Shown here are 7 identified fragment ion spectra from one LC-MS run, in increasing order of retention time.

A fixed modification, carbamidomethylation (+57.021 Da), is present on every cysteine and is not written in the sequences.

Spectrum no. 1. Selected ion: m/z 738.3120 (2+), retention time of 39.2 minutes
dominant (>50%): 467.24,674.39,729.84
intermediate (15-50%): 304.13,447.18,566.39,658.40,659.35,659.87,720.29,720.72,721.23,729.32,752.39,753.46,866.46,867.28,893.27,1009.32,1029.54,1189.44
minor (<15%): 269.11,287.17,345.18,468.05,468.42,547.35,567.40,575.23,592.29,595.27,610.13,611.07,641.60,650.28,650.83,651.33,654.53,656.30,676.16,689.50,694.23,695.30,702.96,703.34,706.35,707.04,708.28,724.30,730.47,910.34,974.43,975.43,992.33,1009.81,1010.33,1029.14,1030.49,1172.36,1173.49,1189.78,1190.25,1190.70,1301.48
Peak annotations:
- b3-H2O+, 269.11
- y2+, 304.13
- b4+, 447.18
- y3+, 467.24
- y3+ iso1, 468.05
- y4+, 566.39
- y4+ iso1, 567.40
- b5-H2O+, 592.29
- y9++, 595.27
- b5+, 610.13
- b5+ iso1, 611.07
- y10-H2O++, 650.28
- y10++, 659.35
- y5+, 695.30
- y11++, 702.96
- b6-H2O+, 706.35
- b6+, 724.30
- precursor-H2O++, 729.32
- y6+, 752.39
- y6+ iso1, 753.46
- y7+, 866.46
- y7+ iso1, 867.28
- b8-NH3+, 893.27
- b8+, 910.34
- b9-NH3+, 992.33
- b9+, 1009.32
- y8+, 1029.54
- y8+ iso1, 1030.49
- y9+, 1189.44
- b11+, 1301.48
Shortlist:
- ASQCYNGEVYER	very strong
Monoisotopic mass: 1474.6147 Da

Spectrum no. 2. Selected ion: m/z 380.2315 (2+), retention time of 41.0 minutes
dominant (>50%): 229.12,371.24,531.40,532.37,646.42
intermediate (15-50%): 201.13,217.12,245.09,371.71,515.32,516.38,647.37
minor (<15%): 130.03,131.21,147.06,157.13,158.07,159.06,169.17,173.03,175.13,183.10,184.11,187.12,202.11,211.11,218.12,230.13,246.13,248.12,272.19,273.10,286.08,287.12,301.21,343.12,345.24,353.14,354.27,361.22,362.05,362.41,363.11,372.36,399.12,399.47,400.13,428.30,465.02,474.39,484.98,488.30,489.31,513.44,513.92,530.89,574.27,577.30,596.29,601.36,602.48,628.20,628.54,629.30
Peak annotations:
- y1-NH3+, 130.03
- y1+, 147.06
- a2+, 201.13
- b2-H2O+, 211.11
- b2+, 229.12
- y2+, 248.12
- b3+, 286.08
- y3+, 361.22
- y3+ iso1, 362.05
- precursor-H2O++, 371.24
- b4+, 399.12
- y5+, 531.40
- y6-NH3+, 629.30
- y6+, 646.42
Shortlist:
- IDGLITK	very strong
Monoisotopic mass: 758.4538 Da

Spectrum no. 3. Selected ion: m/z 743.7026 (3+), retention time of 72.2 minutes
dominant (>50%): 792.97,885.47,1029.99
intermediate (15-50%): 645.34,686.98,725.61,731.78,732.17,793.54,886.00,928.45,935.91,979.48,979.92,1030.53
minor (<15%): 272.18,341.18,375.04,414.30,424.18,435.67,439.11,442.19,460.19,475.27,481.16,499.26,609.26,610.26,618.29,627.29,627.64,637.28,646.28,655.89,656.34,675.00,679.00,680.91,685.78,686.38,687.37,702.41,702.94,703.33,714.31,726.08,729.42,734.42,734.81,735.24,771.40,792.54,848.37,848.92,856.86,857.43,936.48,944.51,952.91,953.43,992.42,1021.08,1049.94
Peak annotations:
- b3+, 272.18
- b4-H2O+, 341.18
- b5-H2O+, 442.19
- b5+, 460.19
- b6-H2O+, 499.26
- b7-H2O+, 627.29
- b7+, 645.34
- b7+ iso1, 646.28
- y12-H2O++ or y19+++, 686.98
- y7+, 771.40
- y14++, 792.97
- y15++, 856.86
- y16++, 885.47
- y17++, 935.91
- y18++, 979.48
- y19++, 1029.99
Shortlist:
- AVTSTGQPPEEFDVGPLDNKK	strong
Monoisotopic mass: 2228.0961 Da

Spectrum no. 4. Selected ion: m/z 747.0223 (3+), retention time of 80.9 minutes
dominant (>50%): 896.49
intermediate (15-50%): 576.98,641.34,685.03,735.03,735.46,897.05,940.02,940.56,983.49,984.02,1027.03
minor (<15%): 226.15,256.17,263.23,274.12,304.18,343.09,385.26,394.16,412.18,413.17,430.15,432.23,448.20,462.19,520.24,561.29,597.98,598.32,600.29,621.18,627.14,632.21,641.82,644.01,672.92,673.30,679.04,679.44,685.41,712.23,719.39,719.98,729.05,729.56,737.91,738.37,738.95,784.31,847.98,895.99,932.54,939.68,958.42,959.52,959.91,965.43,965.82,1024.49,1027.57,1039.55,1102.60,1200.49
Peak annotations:
- y2+ or b3+, 274.12
- b4-H2O+, 343.09
- b5-H2O+ or b9++, 430.15
- b5+, 448.20
- y4+, 462.19
- y9++, 520.24
- y10++, 576.98
- y16+++, 597.98
- y17+++, 627.14
- y11++, 641.34
- b7+, 673.30
- y19+++, 685.03
- y13++, 719.39
- y15++, 847.98
- y16++, 896.49
- y17++, 940.02
- b10+, 958.42
- y18++ or b19++, 983.49
- y19++, 1027.03
- y9+, 1039.55
- b12+, 1200.49
Shortlist:
- DASSSPQEGVEIPLHETMGVR	very strong
Monoisotopic mass: 2238.0587 Da

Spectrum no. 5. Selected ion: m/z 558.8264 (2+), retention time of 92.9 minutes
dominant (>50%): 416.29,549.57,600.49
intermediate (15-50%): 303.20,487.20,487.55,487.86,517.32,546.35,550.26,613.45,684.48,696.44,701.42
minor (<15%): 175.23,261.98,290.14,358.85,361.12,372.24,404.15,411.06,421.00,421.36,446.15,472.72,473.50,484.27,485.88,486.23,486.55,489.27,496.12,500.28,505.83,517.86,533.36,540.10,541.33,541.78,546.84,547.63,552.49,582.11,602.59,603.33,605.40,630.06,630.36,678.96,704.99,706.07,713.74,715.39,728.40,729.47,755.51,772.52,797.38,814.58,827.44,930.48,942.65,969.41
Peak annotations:
- y1+, 175.23
- b3+, 290.14
- y2+, 303.20
- b4+, 404.15
- y3+, 416.29
- y4+, 487.20
- y8++, 487.86
- a5+, 489.27
- b5-NH3+, 500.28
- b5+, 517.32
- precursor-H2O++, 549.57
- y5+, 600.49
- b6-NH3+, 613.45
- b6+, 630.36
- b7-NH3+, 684.48
- y6-NH3+, 696.44
- b7+, 701.42
- b8-NH3+, 797.38
- b8+, 814.58
- y7+, 827.44
- b9+, 942.65
Shortlist:
- AAFNLLALQR	very strong
Monoisotopic mass: 1115.6451 Da

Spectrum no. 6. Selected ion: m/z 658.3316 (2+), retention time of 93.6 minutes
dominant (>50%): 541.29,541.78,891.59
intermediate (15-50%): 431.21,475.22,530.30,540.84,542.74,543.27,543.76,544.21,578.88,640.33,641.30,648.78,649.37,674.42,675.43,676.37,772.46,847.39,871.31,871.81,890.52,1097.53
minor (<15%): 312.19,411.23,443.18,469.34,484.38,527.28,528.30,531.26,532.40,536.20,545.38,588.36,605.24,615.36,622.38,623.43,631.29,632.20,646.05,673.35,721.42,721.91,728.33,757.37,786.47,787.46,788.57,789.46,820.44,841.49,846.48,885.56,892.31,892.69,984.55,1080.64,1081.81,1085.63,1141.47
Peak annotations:
- y2+, 312.19
- b4+, 431.21
- y7++, 443.18
- y3+, 475.22
- y9++, 536.20
- y4+, 588.36
- precursor-H2O++, 649.37
- b7+, 728.33
- y6+, 772.46
- b8+, 841.49
- y7+, 885.56
- b10+, 1141.47
Shortlist:
- [Acetyl]-SDADLLALYHR	strong
Monoisotopic mass: 1314.6568 Da

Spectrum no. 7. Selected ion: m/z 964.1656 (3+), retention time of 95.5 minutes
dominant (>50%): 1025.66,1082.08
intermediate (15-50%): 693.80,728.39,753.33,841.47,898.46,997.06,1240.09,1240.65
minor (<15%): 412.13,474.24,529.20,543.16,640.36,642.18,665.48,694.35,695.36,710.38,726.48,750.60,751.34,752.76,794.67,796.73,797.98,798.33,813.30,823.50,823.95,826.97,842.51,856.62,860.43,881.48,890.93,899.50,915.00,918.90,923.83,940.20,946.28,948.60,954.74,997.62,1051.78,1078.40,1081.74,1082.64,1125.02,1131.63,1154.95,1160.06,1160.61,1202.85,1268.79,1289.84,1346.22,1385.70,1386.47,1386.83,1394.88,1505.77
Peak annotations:
- b4+, 412.13
- b7-H2O+, 710.38
- b7+, 728.39
- y7-H2O+, 753.33
- y14++, 797.98
- b8-H2O+, 823.50
- b8+, 841.47
- b8+ iso1, 842.51
- y16++, 890.93
- b9+, 898.46
- y17++, 948.60
- y18++, 997.06
- y19++, 1025.66
- y20++, 1082.08
- b21++, 1125.02
- y21++, 1131.63
- y22++, 1160.06
- y23++, 1240.09
- y24++, 1289.84
- y25++, 1346.22
Shortlist:
- AQLVCGVLGPDGEPVELEKQEVPTGLR	very strong
Monoisotopic mass: 2889.4906 Da

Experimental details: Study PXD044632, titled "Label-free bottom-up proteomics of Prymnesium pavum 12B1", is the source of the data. Organism: Prymnesium parvum. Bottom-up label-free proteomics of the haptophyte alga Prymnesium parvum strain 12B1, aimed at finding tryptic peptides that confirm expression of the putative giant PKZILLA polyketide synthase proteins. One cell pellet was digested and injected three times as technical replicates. Conditions of this sample: strain: 12B1; material: lyophilized cell pellet; extract: tryptic peptides (urea/SDS lysate). The proteins were cleaved with trypsin. Which instrument and fragmentation? Orbitrap Fusion and CID. Fragment masses are of low resolution, good to about 0.5 m/z.